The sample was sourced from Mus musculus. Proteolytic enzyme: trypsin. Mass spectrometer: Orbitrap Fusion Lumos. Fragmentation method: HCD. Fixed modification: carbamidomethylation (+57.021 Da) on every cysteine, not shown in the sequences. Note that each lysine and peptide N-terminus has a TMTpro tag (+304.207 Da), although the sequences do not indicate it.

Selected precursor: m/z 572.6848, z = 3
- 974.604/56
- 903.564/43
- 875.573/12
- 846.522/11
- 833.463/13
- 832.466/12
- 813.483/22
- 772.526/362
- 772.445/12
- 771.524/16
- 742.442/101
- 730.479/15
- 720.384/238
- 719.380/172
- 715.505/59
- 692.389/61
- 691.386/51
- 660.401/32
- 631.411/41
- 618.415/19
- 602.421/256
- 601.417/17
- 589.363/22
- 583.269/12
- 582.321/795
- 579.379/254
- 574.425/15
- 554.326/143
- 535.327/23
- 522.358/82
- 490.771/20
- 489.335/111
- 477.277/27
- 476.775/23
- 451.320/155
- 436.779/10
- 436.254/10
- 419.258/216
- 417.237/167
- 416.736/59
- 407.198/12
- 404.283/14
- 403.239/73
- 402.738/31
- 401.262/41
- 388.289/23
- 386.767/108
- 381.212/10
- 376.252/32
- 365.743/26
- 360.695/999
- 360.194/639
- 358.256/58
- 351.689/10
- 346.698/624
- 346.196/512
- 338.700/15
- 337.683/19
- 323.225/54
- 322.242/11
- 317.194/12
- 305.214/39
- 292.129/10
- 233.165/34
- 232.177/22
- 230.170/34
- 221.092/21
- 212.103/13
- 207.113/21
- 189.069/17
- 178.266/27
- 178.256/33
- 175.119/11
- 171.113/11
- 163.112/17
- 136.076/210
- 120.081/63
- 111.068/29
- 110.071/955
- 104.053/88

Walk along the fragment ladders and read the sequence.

Neutral mass 1715.033 Da (precursor m/z 572.6848, 3+).

y ions, from the C-terminus, starting at water plus a proton (19.018):
y1 451.320: +432.302 = K(+304.21)
y2 522.358: +71.038 = A
y3 579.379: +57.021 = G
y4 742.442: +163.063 = Y
y5 813.483: +71.041 = A
Whole peptide (MH+) minus the last y ion: 902.56 = unidentified residues

b series, read from the N-terminus, starting from a proton (1.007):
b1 376.252: +375.245 = A with the terminal +304.21
b2 489.335: +113.083 = L/I
b3 602.421: +113.086 = L/I
b4 715.505: +113.084 = L/I
b5 772.526: +57.021 = G
b6 903.564: +131.038 = M
b7 974.604: +71.040 = A

We match the spectrum to ALIIGMAYGAK, calculated mass 1715.030 Da. Note that the steps do not separate L from I.

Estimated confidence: secure, 99%
Fragment matches: Imm-M 104.053, Imm-Y 136.076, AYG internal 292.129, whole tag 305.214, b1 376.252, y1 451.320, b2 489.335, y2 522.358, a3 574.425, y3 579.379, b3 602.421, b4 715.505, y4 742.442, b5 772.526, y5 813.483, a6 875.573, b6 903.564, b7 974.604